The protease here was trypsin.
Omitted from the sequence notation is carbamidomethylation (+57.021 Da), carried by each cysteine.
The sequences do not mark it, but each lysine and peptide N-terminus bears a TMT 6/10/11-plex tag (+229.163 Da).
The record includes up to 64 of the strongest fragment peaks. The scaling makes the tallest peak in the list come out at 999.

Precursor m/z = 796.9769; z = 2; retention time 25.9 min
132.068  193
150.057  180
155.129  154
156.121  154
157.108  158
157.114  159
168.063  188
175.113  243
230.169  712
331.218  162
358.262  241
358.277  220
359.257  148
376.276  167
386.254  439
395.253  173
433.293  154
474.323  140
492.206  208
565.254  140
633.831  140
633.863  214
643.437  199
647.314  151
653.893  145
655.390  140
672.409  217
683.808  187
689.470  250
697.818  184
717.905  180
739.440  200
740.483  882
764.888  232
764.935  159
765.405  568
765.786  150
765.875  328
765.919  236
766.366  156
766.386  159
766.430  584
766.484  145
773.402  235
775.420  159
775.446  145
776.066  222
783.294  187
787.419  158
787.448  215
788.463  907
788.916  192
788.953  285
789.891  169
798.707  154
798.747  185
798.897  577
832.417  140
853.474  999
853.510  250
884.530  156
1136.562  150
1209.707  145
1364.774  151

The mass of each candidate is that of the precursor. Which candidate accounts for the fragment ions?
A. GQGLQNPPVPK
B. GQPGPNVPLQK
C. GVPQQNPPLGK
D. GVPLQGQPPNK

GVPQQNPPLGK (C). Matched fragment ions of the b and y series: 2 for A, 2 for B, 8 for C and 3 for D.

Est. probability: 99%
What each peak is:
ion	m/z
intact tag	230.17
a_2	358.26
y_1	376.28
b_2	386.25
y_2	433.29
y_4	643.44
y_10(2+)	653.89
b_5	739.44
y_5	740.48
parent-NH3(2+)	788.46
b_6	853.47